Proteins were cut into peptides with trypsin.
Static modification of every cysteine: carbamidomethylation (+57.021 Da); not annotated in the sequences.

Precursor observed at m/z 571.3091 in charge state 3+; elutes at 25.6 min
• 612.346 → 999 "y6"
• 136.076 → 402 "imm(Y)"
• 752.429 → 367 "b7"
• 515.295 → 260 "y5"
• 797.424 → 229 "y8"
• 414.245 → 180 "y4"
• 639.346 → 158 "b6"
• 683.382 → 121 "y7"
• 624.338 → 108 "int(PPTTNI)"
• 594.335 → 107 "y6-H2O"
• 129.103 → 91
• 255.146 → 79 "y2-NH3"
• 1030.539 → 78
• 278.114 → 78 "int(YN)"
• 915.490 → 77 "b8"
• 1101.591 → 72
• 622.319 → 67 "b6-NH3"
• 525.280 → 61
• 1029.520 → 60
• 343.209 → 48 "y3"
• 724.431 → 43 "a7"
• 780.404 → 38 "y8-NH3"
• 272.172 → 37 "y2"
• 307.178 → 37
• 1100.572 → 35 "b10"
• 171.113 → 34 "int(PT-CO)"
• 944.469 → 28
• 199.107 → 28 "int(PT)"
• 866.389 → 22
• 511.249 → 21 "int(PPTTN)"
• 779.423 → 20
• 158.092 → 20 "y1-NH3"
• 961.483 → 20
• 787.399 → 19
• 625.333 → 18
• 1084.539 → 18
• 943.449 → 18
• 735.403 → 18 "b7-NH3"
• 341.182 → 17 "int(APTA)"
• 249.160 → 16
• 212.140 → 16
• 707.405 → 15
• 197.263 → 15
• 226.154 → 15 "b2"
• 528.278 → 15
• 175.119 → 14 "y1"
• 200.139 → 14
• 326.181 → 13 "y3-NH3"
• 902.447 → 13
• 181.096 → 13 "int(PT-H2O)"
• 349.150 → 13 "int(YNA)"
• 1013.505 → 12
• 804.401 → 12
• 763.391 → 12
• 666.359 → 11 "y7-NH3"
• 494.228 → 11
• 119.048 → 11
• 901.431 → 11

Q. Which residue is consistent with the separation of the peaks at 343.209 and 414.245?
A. The gap amounts to 71.036; the matching residue is alanine (A) at residue mass 71.037.

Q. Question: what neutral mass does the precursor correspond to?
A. 1710.905 Da, calculated as (m/z − 1.00728) × 3.

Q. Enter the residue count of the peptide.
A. 16 residues in total.

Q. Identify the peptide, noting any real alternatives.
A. {"KPPTTNIYNAPTAAPR": "99%"}

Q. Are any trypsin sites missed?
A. Count: 0.

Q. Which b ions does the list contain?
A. b2, b6, b7, b8 and b10.

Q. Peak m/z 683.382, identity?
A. The signal at m/z 683.382 is annotated y7: the last 7 residues (APTAAPR), charge 1+.